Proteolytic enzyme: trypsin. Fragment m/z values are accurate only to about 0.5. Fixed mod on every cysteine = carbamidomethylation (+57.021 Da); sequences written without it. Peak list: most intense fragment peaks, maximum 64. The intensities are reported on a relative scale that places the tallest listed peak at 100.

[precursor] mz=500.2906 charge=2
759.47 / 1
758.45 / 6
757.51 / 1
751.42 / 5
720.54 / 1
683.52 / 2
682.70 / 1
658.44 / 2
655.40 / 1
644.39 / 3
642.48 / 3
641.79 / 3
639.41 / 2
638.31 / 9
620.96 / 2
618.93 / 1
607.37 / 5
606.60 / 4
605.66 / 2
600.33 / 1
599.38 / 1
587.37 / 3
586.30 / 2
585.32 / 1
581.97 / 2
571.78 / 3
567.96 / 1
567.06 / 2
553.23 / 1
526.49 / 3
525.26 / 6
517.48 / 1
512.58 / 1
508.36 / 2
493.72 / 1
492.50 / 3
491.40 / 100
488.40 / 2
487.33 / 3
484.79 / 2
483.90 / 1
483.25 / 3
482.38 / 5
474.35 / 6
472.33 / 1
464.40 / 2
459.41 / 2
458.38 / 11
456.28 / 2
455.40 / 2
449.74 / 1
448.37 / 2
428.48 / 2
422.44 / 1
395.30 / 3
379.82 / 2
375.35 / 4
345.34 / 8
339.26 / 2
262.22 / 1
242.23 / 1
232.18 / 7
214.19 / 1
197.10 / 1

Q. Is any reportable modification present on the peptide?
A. The answer is no.

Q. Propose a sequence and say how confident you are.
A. QINWLLGR
Confidence: 0.95

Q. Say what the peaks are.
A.
y2+ 232.18
y3+ 345.34
y4+ 458.38
y4+ iso1 459.41
prec-H2O++ 491.40
b4-NH3+ 525.26
b5-NH3+ 638.31
b5-NH3+ iso1 639.41
y5+ 644.39
b6-NH3+ 751.42
y6+ 758.45
y6+ iso1 759.47

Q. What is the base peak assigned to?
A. Peak m/z 491.40 -> prec-H2O++: the whole peptide after loss of water.

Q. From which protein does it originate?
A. Dehydrogenase/reductase SDR family member 1 (A0A8W8JSN0), residues 307 to 314; it is shared, with other genes numbering 5.